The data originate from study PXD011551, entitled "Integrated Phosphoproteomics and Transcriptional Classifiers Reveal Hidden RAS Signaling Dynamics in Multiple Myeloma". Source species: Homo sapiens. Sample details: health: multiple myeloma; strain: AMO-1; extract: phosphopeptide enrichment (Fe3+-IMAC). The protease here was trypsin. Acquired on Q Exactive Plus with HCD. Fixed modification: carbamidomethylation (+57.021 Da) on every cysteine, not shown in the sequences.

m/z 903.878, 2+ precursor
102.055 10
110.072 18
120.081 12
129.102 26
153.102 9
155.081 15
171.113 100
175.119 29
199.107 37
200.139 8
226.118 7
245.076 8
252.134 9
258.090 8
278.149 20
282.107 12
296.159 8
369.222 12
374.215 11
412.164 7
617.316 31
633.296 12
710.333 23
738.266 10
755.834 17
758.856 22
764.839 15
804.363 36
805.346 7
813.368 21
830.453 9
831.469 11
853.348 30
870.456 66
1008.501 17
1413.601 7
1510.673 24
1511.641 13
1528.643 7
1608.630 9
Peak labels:
y1 +R: 175.119
y3 +AQ: 374.215
y5 +GW: 617.316
y8 +PGV: 870.456
y14: 1608.630
y15^2 +P: 853.348
b2 +TP: 199.107
b3 +P: 296.159
y13-98: 1413.601
y14-98: 1510.673
y14-98^2: 755.834
y15-98^2: 804.363
b3-18: 278.149
a2: 171.113
int PG: 155.081
int PPG: 252.134
int PC: 258.090
int PGPC: 412.164
Possible peptides:
- TPPGPCCS(ph)PGVGWAQR, probability 0.90
PTMs: phosphorylation on S8
Theoretical neutral mass: 1805.7379 Da
Intensity explained: 62%
From protein: Cytoplasmic tRNA 2-thiolation protein 2 (CTU2, Q2VPK5)
Location: 428-443
Precursor neutral mass: 1805.741 Da